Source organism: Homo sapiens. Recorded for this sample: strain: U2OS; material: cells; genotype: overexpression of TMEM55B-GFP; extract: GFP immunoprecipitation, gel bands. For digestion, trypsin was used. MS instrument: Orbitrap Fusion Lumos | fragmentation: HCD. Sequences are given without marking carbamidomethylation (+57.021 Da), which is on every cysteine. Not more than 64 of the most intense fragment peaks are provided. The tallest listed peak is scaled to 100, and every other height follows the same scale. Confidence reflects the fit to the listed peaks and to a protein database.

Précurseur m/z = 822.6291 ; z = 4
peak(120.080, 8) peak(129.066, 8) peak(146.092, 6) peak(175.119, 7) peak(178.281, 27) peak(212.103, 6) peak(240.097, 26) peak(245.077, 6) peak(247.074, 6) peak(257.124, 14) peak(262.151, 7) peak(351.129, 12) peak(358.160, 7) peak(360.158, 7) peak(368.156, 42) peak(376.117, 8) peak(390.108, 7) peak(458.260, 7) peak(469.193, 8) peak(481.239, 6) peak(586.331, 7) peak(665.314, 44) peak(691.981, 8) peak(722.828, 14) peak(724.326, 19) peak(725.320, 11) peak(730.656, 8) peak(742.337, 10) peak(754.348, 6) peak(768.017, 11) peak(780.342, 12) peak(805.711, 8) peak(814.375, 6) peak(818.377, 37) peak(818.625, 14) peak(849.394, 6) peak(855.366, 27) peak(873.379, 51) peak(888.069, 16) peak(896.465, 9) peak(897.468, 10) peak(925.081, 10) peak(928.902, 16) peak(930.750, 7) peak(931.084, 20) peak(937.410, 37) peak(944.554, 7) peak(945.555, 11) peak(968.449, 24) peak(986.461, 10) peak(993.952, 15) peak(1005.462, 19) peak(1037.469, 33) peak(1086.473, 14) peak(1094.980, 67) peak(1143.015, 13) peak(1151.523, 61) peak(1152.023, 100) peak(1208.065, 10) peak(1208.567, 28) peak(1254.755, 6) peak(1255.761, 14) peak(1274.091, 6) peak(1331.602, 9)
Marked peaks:
175.12 → y1
240.10 → b2-NH3
245.08 → int. ED
247.07 → int. DM
257.12 → b2
358.16 → int. LED
360.16 → int. DMI
368.16 → b3-NH3
376.12 → int. EDM
481.24 → b4-NH3
665.31 → y10^2
691.98 → y16^3
722.83 → y11^2
724.33 → b6-H2O
742.34 → b6
768.02 → y18^3
780.34 → y12^2
805.71 → y19^3
818.38 → p-NH3^4
818.63 → p-NH3^4+i
849.39 → y20^3
855.37 → b7-H2O
873.38 → b7
928.90 → y14-NH3^2
930.75 → y22^3
931.08 → y22^3+i
937.41 → y14^2
968.45 → y23^3
986.46 → b8
993.95 → y15^2
1037.47 → y16^2
1086.47 → y17-NH3^2
1094.98 → y17^2
1143.02 → y18-NH3^2
1151.52 → y18^2
1152.02 → y18^2+i
1208.07 → y19^2
1208.57 → y19^2+i
Possible sequences: {"QQQLEDMIIDSLQWDDHREETEELMR": "99%"}
Modified residues: none | Formula: C137H215N39O51S2 | Theoretical neutral mass: 3286.4871 Da | Share of listed intensity explained: 77% | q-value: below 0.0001 | Protein: Utrophin (UTRN, P46939) | Position in protein: 2328-2353 | Species: Homo sapiens | Measured neutral mass: 3286.487 Da